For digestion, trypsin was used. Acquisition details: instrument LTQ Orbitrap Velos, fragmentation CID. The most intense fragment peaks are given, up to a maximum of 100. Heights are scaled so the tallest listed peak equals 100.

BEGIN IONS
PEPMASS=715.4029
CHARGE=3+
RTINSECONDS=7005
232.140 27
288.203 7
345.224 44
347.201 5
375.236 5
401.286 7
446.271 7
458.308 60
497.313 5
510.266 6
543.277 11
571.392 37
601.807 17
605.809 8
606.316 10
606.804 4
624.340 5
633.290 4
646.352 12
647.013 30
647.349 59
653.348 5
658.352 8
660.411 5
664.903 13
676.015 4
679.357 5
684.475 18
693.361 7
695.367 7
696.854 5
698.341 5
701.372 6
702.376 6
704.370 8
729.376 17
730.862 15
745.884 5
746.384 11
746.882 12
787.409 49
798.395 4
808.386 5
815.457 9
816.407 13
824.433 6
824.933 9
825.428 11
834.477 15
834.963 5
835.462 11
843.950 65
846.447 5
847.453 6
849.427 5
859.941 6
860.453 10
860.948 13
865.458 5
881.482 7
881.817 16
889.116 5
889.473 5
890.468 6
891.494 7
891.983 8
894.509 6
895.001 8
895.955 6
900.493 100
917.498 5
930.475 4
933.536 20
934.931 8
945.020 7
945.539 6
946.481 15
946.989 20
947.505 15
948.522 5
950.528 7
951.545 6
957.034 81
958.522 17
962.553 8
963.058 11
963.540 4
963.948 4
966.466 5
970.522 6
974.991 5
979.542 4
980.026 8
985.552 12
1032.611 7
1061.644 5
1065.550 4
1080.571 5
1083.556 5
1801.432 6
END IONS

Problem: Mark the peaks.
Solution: y2 +GR at 232.140, y3 +L at 345.224, y4 +L at 458.308, y5 +L at 571.392, y6 +L at 684.475, y12++ at 664.903, y18++ at 945.020, b6 at 543.277, b8 +SV at 729.376, b9 +S at 816.407, b12 +PGI at 1083.556, b9-H2O at 798.395, b12-H2O at 1065.550

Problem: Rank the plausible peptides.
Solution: AALTGQ(deam)SVSPGIYDVLLLLGR
Certainty: 95%
Alternative assignments: none found